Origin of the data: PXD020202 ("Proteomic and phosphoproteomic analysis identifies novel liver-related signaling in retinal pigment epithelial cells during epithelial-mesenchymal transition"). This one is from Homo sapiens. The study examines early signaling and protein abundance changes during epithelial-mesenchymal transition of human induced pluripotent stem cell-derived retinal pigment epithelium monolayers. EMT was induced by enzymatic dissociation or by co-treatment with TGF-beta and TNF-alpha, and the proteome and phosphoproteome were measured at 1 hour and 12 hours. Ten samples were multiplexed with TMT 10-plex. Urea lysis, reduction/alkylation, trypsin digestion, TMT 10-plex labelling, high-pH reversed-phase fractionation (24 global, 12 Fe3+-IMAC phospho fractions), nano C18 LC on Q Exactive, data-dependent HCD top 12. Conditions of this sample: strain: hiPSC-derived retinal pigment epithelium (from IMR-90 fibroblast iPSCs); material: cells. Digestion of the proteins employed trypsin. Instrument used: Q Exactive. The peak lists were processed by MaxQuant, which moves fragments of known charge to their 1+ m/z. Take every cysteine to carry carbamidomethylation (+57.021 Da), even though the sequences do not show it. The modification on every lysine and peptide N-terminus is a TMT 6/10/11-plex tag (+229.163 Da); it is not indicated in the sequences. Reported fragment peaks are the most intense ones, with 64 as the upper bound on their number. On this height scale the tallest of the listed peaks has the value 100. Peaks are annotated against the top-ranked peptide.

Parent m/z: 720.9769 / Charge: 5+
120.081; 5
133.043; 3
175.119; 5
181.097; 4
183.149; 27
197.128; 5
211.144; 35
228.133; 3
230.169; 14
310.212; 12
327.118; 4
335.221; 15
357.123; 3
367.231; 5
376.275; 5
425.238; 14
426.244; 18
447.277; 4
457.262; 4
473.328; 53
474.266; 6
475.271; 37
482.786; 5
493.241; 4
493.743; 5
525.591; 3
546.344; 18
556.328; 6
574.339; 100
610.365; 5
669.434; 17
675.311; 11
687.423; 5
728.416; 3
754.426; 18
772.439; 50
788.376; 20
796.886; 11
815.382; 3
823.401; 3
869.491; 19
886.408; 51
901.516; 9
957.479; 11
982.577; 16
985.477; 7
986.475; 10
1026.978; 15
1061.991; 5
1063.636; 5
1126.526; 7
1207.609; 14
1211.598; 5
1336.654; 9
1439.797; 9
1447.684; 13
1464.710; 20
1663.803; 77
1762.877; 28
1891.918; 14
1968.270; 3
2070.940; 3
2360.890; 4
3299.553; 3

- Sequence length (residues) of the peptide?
  Peptide length = 29 residues.

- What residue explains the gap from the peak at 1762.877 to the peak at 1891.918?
  Taking the difference yields 129.041, in agreement with glutamate (E), residue mass 129.043.

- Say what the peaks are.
  175.119 y1
669.434 y3
335.221 y3²⁺
474.266 y5²⁺
1207.609 y7
1336.654 y8
1464.710 y9
796.886 y10²⁺
1663.803 y11
1762.877 y12
1891.918 y13
1061.991 y15²⁺
475.271 b3
574.339 b4
772.439 b6
869.491 b7
982.577 b8
1447.684 y9-NH3
788.376 y10-NH3²⁺
823.401 y11-H2O²⁺
457.262 b3-H2O
556.328 b4-H2O
754.426 b6-H2O
1063.636 b9-H2O
447.277 a3
546.344 a4
183.149 int(PL-CO)
197.128 int(VP)
211.144 int(PL)
228.133 int(GLG)
310.212 int(PLV)
133.043 immonium C(cam)
230.169 whole tag

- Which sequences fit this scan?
  1) SGTVPTPLVVGLGAACEVAQQEMEYDHKR (99%)

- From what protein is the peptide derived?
  Cysteine desulfurase (NFS1, Q9Y697), residues 293 to 321.

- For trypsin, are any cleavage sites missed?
  After K28; 1 in total.

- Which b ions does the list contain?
  b3, b4, b6, b7 and b8.

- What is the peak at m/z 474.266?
  The signal at m/z 474.266 is annotated y5²⁺: the last 5 residues (YDHKR), charge 2+.